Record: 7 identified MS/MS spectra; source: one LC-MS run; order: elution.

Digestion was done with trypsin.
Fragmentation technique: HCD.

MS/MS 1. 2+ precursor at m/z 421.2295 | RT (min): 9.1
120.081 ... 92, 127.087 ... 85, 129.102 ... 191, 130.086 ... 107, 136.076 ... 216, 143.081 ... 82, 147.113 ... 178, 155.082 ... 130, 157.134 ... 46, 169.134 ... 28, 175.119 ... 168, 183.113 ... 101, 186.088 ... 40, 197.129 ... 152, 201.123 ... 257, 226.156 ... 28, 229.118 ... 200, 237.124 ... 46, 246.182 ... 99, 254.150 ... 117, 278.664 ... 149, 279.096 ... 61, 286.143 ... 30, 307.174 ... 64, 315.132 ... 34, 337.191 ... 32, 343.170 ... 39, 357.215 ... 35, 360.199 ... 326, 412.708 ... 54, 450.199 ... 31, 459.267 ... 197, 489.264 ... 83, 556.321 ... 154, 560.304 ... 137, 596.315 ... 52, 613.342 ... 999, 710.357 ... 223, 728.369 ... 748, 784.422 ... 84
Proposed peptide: IDGPVGQR
Probability correct: 99%
Molecular formula: C35H60N12O12
Backbone bonds with an ion: 6 of 7
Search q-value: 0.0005
Measured neutral mass: 840.444 Da
Labelled peaks: 127.087 -> internal GP-CO; 155.082 -> internal GP; 169.134 -> internal PV-CO; 175.119 -> y1+; 186.088 -> internal GQ; 197.129 -> internal PV; 201.123 -> a2+; 229.118 -> b2+; 254.150 -> internal GPV; 278.664 -> y5++; 286.143 -> b3+; 307.174 -> y6++; 343.170 -> y3-NH3+; 360.199 -> y3+; 459.267 -> y4+; 556.321 -> y5+; 596.315 -> y6-NH3+; 613.342 -> y6+; 710.357 -> y7-H2O+; 728.369 -> y7+

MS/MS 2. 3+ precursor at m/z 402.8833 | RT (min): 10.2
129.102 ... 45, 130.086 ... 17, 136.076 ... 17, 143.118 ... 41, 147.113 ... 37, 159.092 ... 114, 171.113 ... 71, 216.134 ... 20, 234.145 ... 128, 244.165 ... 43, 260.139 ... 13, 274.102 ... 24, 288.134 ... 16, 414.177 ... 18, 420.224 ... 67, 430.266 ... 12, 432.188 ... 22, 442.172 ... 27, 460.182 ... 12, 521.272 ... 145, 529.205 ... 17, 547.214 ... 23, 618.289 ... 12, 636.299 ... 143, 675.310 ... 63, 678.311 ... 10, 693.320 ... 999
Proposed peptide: AKAEYDVSVPK
Probability correct: 90%
Molecular formula: C54H87N13O18
Backbone bonds with an ion: 4 of 10
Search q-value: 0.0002
Measured neutral mass: 1205.628 Da
Labelled peaks: 129.102 -> y1-H2O+; 130.086 -> y1-NH3+; 136.076 -> imm(Y); 147.113 -> y1+; 244.165 -> y2+; 430.266 -> y4+; 678.311 -> b6+
Likely also present: IGDTWSK (2+, m/z 403.71): 171.113 -> b2+; 234.145 -> y2+; 420.224 -> y3+; 521.272 -> y4+; 636.299 -> y5+; 693.320 -> y6+

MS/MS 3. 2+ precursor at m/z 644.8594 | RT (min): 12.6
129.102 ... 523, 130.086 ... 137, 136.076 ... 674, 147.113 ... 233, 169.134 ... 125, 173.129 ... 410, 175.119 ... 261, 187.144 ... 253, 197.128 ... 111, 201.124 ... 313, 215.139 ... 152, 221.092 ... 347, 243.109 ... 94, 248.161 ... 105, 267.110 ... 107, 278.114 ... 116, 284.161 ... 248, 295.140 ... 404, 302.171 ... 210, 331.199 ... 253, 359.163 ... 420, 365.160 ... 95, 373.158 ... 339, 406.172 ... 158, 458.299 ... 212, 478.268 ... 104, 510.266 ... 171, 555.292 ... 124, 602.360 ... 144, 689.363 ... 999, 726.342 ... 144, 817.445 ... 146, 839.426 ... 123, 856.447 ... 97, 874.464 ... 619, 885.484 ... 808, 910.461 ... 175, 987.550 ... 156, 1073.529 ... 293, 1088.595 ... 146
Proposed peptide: SLTLGSQGSPITK
Probability correct: 99%
Molecular formula: C55H97N15O20
Backbone bonds with an ion: 7 of 12
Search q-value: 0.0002
Measured neutral mass: 1287.704 Da
Labelled peaks: 129.102 -> y1-H2O+; 130.086 -> y1-NH3+; 147.113 -> y1+; 173.129 -> a2+; 201.124 -> b2+; 248.161 -> y2+; 284.161 -> b3-H2O+; 302.171 -> b3+; 458.299 -> y4+; 817.445 -> y8+; 856.447 -> y9-H2O+; 874.464 -> y9+; 910.461 -> b10-H2O+; 987.550 -> y10+; 1088.595 -> y11+
Likely also present: YGGQPVPNFPSK (2+, m/z 645.83): 221.092 -> b2+; 278.114 -> b3+; 331.199 -> y3+; 406.172 -> b4+; 478.268 -> y4+; 689.363 -> y6+; 885.484 -> y8+

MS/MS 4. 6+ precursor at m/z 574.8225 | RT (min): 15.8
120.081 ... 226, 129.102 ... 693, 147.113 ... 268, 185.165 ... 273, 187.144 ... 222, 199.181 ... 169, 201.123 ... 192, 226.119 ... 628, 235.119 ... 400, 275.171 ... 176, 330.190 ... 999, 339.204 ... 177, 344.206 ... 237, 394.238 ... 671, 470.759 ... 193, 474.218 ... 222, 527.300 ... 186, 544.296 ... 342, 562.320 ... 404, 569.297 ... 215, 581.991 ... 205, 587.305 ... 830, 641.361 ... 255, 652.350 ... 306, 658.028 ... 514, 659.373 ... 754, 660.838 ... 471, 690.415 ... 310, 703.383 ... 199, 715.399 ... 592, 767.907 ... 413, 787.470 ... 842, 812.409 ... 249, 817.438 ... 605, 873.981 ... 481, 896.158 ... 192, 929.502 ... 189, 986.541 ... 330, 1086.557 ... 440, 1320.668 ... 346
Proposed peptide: KKTDELPQLVTLPHPNLHGPEILDVPSTVQK
Probability correct: 90%
Molecular formula: C155H255N41O47
Backbone bonds with an ion: 10 of 30
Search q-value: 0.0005
Measured neutral mass: 3442.891 Da
Labelled peaks: 129.102 -> b2++; 147.113 -> y1+; 275.171 -> y2+; 330.190 -> y6++; 339.204 -> internal LPQ; 470.759 -> b8++; 474.218 -> internal KTDE; 527.300 -> b9++; 562.320 -> y5+; 641.361 -> y6-H2O+; 659.373 -> y6+; 715.399 -> b6+; 873.981 -> y16++; 896.158 -> b24+++

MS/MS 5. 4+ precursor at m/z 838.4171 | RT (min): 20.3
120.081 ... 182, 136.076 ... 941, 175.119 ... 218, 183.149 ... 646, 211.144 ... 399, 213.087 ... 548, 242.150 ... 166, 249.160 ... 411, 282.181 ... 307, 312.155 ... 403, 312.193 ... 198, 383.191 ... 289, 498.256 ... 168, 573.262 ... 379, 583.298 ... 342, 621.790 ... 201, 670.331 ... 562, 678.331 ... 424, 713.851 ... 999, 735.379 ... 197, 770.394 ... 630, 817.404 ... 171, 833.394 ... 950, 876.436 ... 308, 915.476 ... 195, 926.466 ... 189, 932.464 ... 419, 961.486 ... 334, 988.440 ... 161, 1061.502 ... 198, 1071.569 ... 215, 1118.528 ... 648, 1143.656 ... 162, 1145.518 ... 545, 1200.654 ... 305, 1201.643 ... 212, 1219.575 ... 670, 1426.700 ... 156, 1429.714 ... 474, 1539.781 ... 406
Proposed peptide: TM[Oxidation]TFHGHGFLPLALPDVAPITGEVYSGFGFR
Probability correct: 90%
Molecular formula: C157H228N38O42S
Backbone bonds with an ion: 15 of 30
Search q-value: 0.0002
Measured neutral mass: 3349.639 Da
Labelled peaks: 120.081 -> imm(F); 136.076 -> imm(Y); 175.119 -> y1+; 183.149 -> internal LP-CO; 211.144 -> internal LP; 213.087 -> internal PD; 282.181 -> internal PLA; 312.155 -> internal PDV; 312.193 -> internal PIT; 383.191 -> internal PDVA; 498.256 -> internal PITGE; 573.262 -> b10++; 583.298 -> y5+; 621.790 -> b11++; 670.331 -> y6+; 678.331 -> b12++; 713.851 -> b13++; 770.394 -> b14++; 833.394 -> y7+; 876.436 -> b16++; 932.464 -> y8+; 961.486 -> b18++; 1061.502 -> y9+; 1118.528 -> y10+; 1145.518 -> b10+; 1219.575 -> y11+; 1426.700 -> b13+; 1429.714 -> y13+; 1539.781 -> b14+

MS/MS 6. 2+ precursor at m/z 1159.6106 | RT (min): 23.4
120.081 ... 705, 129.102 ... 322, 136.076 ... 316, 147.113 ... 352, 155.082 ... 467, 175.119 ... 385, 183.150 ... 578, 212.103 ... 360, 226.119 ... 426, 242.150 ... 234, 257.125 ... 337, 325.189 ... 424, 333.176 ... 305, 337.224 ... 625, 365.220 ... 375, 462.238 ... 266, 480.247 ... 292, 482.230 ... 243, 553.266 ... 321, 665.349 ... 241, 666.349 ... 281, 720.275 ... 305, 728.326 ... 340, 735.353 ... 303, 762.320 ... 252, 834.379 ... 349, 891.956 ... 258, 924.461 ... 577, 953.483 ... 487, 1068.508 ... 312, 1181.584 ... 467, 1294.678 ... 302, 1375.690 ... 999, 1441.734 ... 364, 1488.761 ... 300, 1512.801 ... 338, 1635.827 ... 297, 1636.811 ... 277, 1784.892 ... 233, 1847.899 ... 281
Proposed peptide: QQIEALFLPTITEVWSWEK
Probability correct: 90%
Molecular formula: C110H164N24O31
Backbone bonds with an ion: 7 of 18
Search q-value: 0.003
Measured neutral mass: 2317.207 Da
Labelled peaks: 120.081 -> imm(F); 129.102 -> y1-H2O+; 147.113 -> y1+; 257.125 -> b2+; 462.238 -> y3+; 482.230 -> b4-NH3+; 553.266 -> b5-NH3+; 665.349 -> b6-H2O+; 666.349 -> b6-NH3+; 735.353 -> y5+; 1375.690 -> y11+; 1488.761 -> y12+; 1635.827 -> y13+
Likely also present: FAPQFSGYQQQDSQELLAFILDGLHEDLNR (3+, m/z 1160.57): 175.119 -> y1+; 953.483 -> y8+; 1068.508 -> y9+; 1181.584 -> y10+; 1294.678 -> y11+

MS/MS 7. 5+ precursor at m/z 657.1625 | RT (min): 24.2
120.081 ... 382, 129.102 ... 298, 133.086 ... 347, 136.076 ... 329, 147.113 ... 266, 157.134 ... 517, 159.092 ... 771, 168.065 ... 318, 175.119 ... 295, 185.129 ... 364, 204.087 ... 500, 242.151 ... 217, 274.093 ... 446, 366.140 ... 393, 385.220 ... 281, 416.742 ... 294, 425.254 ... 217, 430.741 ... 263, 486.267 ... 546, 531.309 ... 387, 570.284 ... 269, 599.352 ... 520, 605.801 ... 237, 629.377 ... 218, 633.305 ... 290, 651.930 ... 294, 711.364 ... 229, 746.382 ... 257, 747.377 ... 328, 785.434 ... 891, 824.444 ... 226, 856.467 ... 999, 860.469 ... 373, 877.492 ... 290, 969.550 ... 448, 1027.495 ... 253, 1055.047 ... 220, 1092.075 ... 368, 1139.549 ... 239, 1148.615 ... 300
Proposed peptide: QHKLEGALLALGQFQHALDELLAWLTHTK
Probability correct: 90%
Molecular formula: C151H237N41O41
Backbone bonds with an ion: 10 of 28
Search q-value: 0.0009
Measured neutral mass: 3280.776 Da
Labelled peaks: 120.081 -> imm(F); 129.102 -> y1-H2O+; 147.113 -> y1+; 157.134 -> internal AL-CO; 159.092 -> imm(W); 185.129 -> internal AL; 242.151 -> internal GAL; 385.220 -> y3+; 430.741 -> b8-NH3++; 486.267 -> y4+; 531.309 -> b10++; 599.352 -> y5+; 747.377 -> b7-NH3+; 785.434 -> y6+; 824.444 -> y14++; 856.467 -> y7+; 860.469 -> b8-NH3+; 877.492 -> b8+; 969.550 -> y8+; 1092.075 -> b20-NH3++; 1148.615 -> b21-NH3++